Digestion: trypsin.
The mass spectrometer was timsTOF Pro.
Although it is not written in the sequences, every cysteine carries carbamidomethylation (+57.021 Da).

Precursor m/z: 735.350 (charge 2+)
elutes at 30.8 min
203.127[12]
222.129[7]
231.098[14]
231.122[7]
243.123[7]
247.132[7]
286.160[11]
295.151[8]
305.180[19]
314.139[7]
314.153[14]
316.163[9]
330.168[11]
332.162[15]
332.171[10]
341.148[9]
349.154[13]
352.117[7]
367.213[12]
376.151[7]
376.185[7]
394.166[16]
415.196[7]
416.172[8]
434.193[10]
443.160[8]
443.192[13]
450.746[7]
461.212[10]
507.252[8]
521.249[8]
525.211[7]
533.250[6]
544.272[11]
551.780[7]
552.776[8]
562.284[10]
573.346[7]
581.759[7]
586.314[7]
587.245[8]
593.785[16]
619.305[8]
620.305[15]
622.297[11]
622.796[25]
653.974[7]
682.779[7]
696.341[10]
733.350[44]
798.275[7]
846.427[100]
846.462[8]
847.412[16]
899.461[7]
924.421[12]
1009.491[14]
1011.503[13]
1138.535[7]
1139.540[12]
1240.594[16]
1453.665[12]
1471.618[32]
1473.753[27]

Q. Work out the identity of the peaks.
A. 305.180 [y3] | 314.153 [b3-H2O] | 330.168 [VTE internal] | 332.162 [b3] | 443.192 [b4-H2O] | 461.212 [b4] | 544.272 [y5-H2O] | 562.284 [y5] | 619.305 [y6] | 620.305 [y11²⁺] | 733.350 [y7] | 846.427 [y8] | 1009.491 [y9] | 1138.535 [y10]

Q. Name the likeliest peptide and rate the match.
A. MVTEYLNGQESAK
Match confidence: high
Other contenders: none found

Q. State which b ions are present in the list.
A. b3 and b4.